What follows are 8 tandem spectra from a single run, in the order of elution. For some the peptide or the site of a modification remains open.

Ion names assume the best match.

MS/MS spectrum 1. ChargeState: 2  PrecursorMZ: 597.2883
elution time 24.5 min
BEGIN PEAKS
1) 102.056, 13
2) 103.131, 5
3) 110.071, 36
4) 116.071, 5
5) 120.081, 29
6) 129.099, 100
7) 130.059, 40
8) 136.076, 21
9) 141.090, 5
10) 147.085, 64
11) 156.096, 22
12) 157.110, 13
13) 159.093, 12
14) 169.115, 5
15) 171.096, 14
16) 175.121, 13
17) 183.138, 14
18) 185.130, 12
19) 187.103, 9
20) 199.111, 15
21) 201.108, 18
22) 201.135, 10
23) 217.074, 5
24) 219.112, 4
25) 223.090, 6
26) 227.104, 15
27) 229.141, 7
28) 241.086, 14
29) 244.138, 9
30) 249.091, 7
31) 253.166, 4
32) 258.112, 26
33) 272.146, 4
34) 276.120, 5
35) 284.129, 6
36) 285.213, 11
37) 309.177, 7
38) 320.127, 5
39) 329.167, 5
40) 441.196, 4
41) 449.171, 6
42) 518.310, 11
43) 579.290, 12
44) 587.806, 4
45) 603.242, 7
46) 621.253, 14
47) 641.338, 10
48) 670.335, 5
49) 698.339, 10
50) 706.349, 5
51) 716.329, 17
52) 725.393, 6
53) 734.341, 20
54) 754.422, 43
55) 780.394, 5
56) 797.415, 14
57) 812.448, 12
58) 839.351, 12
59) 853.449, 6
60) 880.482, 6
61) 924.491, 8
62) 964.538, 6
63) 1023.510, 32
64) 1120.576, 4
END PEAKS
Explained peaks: [(276.12, "y2+ +EQ"), (249.09, "b2+ +TM(+15.99)"), (320.13, "b3+ +A"), (449.17, "b4+ +E"), (621.25, "b6+ +TA"), (734.34, "b7+ +L"), (258.11, "y2-H2O+"), (603.24, "b6-H2O+"), (716.33, "b7-H2O+"), (706.35, "a7+"), (102.06, "imm. E")]
Call: TM(+15.99)AETALIAEQ, 0.85

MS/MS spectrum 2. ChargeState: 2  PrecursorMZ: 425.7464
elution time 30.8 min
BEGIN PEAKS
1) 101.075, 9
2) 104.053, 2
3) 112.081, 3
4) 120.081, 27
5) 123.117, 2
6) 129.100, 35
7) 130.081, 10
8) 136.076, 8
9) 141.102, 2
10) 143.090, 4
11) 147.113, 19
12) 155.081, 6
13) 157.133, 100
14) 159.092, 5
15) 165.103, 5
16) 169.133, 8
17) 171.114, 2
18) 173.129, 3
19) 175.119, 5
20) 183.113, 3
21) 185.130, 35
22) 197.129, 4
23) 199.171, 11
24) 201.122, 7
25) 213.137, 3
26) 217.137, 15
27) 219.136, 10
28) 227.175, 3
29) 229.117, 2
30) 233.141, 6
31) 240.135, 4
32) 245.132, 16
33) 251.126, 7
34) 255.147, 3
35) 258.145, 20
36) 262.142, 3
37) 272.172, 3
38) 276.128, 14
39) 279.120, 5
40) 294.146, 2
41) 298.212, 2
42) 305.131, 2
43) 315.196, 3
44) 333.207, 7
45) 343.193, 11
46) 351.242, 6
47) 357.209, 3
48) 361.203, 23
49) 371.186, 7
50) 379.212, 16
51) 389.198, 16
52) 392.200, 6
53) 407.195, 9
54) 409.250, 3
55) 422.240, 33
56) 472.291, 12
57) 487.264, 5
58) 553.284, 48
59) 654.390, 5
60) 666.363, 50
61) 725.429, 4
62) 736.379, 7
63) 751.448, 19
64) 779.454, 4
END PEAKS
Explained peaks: [(147.11, "y1+ +K"), (422.24, "y3+ +FQ"), (553.28, "y4+ +M"), (666.36, "y5+ +I"), (779.45, "y6+ +L"), (185.13, "b2+ +AL"), (298.21, "b3+ +I"), (258.15, "y2-NH3+"), (157.13, "a2+"), (217.14, "int IM-CO"), (227.18, "int LI"), (245.13, "int IM"), (392.20, "int IMF"), (104.05, "imm. M"), (120.08, "imm. F")]
Call: ALIMFQK, 0.95

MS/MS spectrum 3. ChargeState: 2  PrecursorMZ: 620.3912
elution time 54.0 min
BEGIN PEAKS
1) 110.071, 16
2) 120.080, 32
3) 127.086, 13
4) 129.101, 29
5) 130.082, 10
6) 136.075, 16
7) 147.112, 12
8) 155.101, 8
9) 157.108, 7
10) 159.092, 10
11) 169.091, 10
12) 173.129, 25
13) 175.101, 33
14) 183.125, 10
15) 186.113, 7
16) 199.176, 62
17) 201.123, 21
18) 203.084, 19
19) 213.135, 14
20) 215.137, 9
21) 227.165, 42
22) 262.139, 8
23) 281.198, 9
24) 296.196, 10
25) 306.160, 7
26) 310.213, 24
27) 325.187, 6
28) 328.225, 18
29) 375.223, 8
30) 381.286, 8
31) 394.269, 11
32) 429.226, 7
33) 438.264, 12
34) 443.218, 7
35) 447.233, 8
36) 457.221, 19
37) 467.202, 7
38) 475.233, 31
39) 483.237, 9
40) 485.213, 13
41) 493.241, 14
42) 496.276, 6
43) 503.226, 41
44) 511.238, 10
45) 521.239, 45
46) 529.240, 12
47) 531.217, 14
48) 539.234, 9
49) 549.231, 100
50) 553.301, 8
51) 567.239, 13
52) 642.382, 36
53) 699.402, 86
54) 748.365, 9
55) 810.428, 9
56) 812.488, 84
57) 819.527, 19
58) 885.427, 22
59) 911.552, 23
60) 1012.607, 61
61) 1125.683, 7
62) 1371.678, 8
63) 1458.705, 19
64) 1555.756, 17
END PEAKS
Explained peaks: [(147.11, "y1+ +K"), (262.14, "y2+ +D"), (375.22, "y3+ +L"), (642.38, "y6+ +PGL"), (699.40, "y7+ +G"), (812.49, "y8+ +I"), (911.55, "y9+ +V"), (1012.61, "y10+ +T"), (1125.68, "y11+ +L"), (328.23, "b3+ +ILT"), (129.10, "y1-H2O+"), (310.21, "b3-H2O+"), (325.19, "int IGPG"), (496.28, "int PGLLD")]
Call: ILTVIGPGLLDK via the M+1 peak, 0.99

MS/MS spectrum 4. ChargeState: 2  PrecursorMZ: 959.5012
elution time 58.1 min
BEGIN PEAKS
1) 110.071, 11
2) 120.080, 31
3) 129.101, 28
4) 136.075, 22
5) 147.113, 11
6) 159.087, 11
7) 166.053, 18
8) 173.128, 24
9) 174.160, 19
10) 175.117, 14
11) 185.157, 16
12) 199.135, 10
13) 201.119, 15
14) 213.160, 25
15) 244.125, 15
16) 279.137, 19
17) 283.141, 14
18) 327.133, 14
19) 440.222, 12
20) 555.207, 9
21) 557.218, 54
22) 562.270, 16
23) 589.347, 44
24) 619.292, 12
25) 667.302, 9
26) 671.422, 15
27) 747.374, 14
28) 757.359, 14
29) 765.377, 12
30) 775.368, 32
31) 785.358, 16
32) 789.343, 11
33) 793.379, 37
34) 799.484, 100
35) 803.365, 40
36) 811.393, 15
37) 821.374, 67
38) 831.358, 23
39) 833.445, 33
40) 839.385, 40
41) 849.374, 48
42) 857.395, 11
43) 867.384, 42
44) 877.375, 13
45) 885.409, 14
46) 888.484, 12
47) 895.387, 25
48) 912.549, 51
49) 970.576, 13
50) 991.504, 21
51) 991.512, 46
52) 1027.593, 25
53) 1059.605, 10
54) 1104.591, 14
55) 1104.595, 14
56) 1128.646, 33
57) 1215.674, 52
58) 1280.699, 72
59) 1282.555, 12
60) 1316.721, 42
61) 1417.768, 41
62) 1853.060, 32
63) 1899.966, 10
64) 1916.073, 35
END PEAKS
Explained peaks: [(175.12, "y1+ +R"), (589.35, "y5+"), (799.48, "y7+ +PL"), (1027.59, "y9+ +DL"), (1128.65, "y10+ +T"), (1215.67, "y11+ +S"), (1316.72, "y12+ +T"), (1417.77, "y13+ +T"), (173.13, "a2+"), (120.08, "imm. F")]
Call: SLNGETTSTDLPLPAVFR, 0.99

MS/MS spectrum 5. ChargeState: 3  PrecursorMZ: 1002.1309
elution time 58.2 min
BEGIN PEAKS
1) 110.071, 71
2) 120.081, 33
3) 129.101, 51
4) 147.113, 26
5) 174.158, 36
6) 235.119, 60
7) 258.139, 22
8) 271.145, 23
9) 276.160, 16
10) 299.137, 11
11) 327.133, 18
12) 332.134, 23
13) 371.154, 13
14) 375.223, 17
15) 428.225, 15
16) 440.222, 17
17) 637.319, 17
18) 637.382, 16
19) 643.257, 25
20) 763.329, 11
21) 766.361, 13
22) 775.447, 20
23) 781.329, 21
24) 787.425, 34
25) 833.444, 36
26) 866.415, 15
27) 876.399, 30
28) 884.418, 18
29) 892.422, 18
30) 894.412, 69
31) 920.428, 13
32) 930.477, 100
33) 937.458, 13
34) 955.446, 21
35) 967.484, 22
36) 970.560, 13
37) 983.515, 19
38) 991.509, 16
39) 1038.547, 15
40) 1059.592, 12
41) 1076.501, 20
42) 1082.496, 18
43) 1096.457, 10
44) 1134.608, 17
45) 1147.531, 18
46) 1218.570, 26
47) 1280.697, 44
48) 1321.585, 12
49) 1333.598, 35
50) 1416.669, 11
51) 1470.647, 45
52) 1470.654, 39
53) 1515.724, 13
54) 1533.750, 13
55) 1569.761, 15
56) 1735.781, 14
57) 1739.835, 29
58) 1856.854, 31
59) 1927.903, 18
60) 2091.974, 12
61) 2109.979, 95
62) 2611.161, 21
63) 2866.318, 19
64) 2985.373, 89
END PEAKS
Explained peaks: [(147.11, "y1+ +K"), (276.16, "y2+ +E"), (375.22, "y3+ +V"), (637.32, "y5+ +FD"), (766.36, "y6+ +E"), (1076.50, "y8+ +FY"), (1147.53, "y9+ +A"), (1218.57, "y10+ +A"), (1333.60, "y11+ +D"), (1470.65, "y12+ +H"), (1739.84, "y15+ +GLV"), (2109.98, "y19+"), (2866.32, "y26+"), (235.12, "b2+ +HP"), (781.33, "b7+"), (894.41, "b8+ +L"), (1321.59, "b13+"), (1533.75, "b15+ +LV"), (1856.85, "b18+ +HDA"), (1927.90, "b19+ +A"), (2091.97, "y19-H2O+"), (332.13, "b3-H2O+"), (876.40, "b8-H2O+"), (1416.67, "b14-H2O+"), (1515.72, "b15-H2O+"), (884.42, "b17-H2O++"), (955.45, "b19-H2O++"), (2611.16, "b24-H2O+"), (866.42, "a8+"), (371.15, "int PDSA"), (110.07, "imm. H"), (120.08, "imm. F")]
Call: HPDSASWLPGTDGLVHDAAFYEFDVEK via the M+1 peak, 0.99

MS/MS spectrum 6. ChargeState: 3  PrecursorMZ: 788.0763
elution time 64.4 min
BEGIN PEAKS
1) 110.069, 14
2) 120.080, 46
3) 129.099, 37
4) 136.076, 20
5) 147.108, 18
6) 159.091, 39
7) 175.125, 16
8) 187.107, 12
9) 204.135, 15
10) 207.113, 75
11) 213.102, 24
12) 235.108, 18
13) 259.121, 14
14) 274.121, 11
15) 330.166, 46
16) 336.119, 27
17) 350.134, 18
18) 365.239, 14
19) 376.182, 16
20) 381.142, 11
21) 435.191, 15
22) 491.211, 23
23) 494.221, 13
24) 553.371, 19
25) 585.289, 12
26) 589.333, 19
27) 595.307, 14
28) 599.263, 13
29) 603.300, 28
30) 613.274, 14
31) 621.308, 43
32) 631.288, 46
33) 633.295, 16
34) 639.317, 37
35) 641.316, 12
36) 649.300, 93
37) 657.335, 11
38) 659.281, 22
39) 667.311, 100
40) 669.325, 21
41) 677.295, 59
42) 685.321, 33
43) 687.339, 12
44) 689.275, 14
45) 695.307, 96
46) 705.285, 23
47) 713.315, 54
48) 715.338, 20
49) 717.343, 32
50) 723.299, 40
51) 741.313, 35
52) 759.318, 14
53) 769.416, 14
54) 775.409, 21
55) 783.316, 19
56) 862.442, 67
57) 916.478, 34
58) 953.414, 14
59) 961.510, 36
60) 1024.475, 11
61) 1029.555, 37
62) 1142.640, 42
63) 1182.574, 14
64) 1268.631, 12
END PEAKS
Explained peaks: [(589.33, "y5+"), (775.41, "y6+ +W"), (862.44, "y7+ +S"), (961.51, "y8+ +V"), (1182.57, "b11-NH3+"), (1268.63, "b12-H2O+"), (159.09, "imm. W")]
Call: KNELLQEATDGSLVSWALTER via the M+2 peak, 0.60

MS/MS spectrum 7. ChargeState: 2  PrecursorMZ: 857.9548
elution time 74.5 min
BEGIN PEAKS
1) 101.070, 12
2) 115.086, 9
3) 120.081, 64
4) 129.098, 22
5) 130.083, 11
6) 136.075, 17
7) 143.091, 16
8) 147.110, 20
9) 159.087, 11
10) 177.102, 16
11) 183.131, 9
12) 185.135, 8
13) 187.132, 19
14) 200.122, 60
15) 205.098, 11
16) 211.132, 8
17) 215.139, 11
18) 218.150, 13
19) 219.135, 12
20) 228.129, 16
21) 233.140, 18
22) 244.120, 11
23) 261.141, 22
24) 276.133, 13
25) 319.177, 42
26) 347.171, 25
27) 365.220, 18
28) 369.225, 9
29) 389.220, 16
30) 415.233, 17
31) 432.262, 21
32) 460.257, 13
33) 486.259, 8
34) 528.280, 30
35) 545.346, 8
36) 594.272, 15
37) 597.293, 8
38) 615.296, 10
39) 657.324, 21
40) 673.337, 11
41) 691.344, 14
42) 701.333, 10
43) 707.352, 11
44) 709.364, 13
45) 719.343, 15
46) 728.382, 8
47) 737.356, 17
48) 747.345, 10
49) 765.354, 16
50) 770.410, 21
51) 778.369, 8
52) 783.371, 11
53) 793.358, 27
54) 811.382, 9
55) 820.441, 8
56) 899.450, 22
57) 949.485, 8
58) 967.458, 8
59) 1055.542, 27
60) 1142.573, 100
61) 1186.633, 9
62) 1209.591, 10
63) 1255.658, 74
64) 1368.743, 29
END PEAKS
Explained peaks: [(218.15, "y2+ +AK"), (365.22, "y3+ +F"), (528.28, "y4+ +Y"), (657.32, "y5+ +E"), (770.41, "y6+ +L"), (899.45, "y7+ +E"), (1055.54, "y8+ +K(+27.99)"), (1142.57, "y9+ +S"), (1255.66, "y10+ +L"), (1368.74, "y11+ +L"), (347.17, "b4+"), (460.26, "b5+ +L"), (115.09, "a2+"), (319.18, "a4+"), (432.26, "a5+"), (177.10, "int GF-CO"), (205.10, "int GF"), (276.13, "int AGF"), (389.22, "int AGFL"), (486.26, "int LSK(+27.99)E"), (120.08, "imm. F"), (136.08, "imm. Y")]
Call: AAGFLLSK(+27.99)ELEYFAK, 0.90

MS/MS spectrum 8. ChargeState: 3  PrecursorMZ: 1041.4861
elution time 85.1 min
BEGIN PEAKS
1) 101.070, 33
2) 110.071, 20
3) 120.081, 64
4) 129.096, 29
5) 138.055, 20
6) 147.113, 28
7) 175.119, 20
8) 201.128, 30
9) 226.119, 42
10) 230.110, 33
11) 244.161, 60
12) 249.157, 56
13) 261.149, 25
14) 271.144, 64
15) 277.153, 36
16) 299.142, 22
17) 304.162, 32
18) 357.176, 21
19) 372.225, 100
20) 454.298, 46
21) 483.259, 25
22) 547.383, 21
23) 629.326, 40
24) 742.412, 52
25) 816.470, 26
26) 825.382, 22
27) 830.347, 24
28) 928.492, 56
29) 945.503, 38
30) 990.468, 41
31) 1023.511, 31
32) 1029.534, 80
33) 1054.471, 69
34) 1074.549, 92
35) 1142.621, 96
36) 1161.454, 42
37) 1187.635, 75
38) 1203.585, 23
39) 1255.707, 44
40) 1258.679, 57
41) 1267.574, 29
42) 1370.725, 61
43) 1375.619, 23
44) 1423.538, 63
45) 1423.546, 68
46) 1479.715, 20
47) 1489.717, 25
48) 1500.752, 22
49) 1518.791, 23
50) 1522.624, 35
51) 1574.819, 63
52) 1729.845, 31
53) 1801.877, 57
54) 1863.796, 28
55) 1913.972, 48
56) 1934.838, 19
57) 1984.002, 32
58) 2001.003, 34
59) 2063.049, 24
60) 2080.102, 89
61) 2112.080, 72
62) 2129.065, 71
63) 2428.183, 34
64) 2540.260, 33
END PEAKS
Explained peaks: [(147.11, "y1+ +K"), (244.16, "y2+ +P"), (454.30, "y4+ +PL"), (816.47, "y7+ +FNT"), (945.50, "y8+ +E"), (1074.55, "y9+ +E"), (1187.64, "y10+ +I"), (1258.68, "y11+ +A"), (1500.75, "y13+ +NQ"), (830.35, "b7+"), (1161.45, "b10+ +AEM"), (1423.55, "b12+ +FD"), (1522.62, "b13+ +V"), (1863.80, "b16+ +VNQ"), (1934.84, "b17+ +A"), (928.49, "y8-NH3+"), (2540.26, "y22-H2O+"), (101.07, "imm. Q"), (110.07, "imm. H"), (120.08, "imm. F")]
Call: SEFAEHEAEMFDVVNQAIEEFNTPLPK via the M+1 peak, 0.99

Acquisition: The proteins were cleaved with trypsin.